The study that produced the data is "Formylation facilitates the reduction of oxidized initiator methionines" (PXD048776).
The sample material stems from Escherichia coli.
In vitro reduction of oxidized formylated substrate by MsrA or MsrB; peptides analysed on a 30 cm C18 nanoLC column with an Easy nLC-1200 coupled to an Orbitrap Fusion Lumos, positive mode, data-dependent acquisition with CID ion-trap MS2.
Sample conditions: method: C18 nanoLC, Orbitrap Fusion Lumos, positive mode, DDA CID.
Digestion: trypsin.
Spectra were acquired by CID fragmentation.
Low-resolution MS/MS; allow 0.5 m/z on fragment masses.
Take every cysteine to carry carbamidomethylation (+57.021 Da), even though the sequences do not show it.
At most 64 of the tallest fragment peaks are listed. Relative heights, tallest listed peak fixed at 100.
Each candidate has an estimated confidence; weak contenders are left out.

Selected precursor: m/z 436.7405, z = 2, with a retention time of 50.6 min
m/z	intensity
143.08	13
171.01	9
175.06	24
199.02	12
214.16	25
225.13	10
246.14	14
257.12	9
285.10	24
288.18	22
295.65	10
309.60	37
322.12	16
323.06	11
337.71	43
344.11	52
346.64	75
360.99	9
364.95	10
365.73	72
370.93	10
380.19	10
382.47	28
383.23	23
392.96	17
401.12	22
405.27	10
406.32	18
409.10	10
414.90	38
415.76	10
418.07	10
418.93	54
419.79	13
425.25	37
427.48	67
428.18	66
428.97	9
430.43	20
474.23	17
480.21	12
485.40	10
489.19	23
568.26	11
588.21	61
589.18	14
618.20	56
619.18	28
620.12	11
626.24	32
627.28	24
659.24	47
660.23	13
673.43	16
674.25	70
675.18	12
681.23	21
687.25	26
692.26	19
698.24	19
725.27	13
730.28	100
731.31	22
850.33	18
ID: AAAANWLR [99%]
Elemental formula: C39H61N13O10; From protein: HTH-type transcriptional regulator MalT (malT, Q8X701); Protein positions: 667-674; Species: Escherichia coli
Ions assigned: [(730.28, "y6"), (365.73, "y6++"), (427.48, "parent-H2O++"), (588.21, "y4"), (659.24, "y5"), (214.16, "b3"), (285.10, "b4"), (175.06, "y1"), (401.12, "y7++"), (731.31, "y6 isotope"), (288.18, "y2"), (681.23, "b7-NH3"), (698.24, "b7"), (474.23, "y3"), (589.18, "y4 isotope"), (143.08, "b2"), (660.23, "y5 isotope")]